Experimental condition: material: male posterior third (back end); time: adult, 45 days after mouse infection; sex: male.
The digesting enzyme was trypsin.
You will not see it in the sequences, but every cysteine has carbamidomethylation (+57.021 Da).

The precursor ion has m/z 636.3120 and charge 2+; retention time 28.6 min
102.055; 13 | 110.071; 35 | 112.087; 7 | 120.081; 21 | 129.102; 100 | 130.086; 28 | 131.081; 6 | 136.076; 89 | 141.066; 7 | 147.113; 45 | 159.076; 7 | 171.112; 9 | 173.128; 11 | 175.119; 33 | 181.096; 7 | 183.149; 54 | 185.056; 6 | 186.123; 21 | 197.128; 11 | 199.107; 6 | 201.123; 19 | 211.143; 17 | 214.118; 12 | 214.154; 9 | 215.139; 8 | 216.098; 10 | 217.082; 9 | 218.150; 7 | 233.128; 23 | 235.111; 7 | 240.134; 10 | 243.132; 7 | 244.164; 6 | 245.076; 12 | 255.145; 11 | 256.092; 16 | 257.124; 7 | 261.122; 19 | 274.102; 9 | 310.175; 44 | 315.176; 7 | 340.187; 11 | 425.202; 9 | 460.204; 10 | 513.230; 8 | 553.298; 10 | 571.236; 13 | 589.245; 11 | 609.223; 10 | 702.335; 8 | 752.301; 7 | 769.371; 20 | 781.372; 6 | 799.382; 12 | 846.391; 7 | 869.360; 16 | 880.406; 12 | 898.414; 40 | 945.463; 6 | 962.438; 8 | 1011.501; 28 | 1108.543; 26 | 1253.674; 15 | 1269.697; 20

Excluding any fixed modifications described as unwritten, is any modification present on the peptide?
No reportable modification.

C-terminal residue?
Lysine, written K.

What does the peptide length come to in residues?
The peptide is 10 residues long.

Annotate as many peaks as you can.
147.113: y1 | 310.175: y2 | 425.202: y3 | 553.298: y4 | 769.371: y6 | 898.414: y7 | 1011.501: y8 | 1108.543: y9 | 261.122: b2 | 962.438: b8 | 129.102: y1-H2O | 130.086: y1-NH3 | 880.406: y7-H2O | 233.128: a2 | 340.187: int PIE | 460.204: int SEKD | 102.055: Imm-E | 136.076: Imm-Y

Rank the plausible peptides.
YPIESEKDYK
Match confidence: 99%
Also possible: -

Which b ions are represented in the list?
b2 and b8.

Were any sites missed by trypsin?
Yes: after K7 (1 in all).